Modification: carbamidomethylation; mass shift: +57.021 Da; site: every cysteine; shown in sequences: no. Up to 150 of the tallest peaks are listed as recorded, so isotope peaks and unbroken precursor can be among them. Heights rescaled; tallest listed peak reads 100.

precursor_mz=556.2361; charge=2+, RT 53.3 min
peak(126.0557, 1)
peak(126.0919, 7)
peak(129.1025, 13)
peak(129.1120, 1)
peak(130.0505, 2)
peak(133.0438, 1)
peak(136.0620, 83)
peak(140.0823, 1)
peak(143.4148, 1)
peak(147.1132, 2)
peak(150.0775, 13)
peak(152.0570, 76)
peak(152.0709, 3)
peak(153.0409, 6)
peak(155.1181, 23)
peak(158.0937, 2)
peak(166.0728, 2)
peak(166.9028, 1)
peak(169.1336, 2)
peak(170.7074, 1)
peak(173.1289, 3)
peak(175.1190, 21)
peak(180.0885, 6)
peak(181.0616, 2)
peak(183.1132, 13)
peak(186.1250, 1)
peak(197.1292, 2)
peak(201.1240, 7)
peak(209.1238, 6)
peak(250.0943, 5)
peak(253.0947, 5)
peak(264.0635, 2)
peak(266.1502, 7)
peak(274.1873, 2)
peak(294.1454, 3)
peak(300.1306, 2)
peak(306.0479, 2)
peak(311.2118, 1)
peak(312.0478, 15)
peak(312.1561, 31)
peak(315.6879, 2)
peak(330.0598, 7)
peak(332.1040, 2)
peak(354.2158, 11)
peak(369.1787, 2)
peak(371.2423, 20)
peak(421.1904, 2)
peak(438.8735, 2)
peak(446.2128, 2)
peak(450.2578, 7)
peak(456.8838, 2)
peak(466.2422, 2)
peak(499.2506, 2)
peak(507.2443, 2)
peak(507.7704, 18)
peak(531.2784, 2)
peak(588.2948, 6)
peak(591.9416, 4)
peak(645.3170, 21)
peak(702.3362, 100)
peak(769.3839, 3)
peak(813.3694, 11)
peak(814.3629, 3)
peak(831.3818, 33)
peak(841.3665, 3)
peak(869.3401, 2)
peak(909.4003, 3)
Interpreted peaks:
133.0438	imm C(cam)
158.0937	y1-NH3+
169.1336	int. PV-CO
175.1190	y1+
183.1132	b2-H3PO4+
197.1292	int. PV
253.0947	a2+
274.1873	y2+
312.1561	b3-H3PO4+
332.1040	int. GGGC
354.2158	y3-NH3+
369.1787	b4-H3PO4+
371.2423	y3+
507.2443	precursor-H3PO4++
531.2784	y4+
588.2948	y5+
645.3170	y6+
702.3362	y7+
813.3694	y8-H2O+
814.3629	y8-NH3+
831.3818	y8+
First choice: S[Phospho]LEGGGCPVR, 99%
Chemical formula: C41H71N14O18PS
Calculated mass: 1110.4529 Da
Share of listed intensity explained: 45%
Organism: Mus musculus
Measured neutral mass: 1110.458 Da
Order not shown by the fragments: S1-L2

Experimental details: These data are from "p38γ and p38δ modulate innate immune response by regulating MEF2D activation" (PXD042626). Species: Mus musculus. Peritoneal macrophage lysate (0.5 mg) reduced with TCEP, alkylated with chloroacetamide, trypsin digested; TiO2 phosphopeptide enrichment, HLB desalting; nano reversed-phase LC 240-min gradient, Q Exactive, top-12 data-dependent HCD; PEAKS search. For digestion, trypsin was used. Instrument | Q Exactive HF.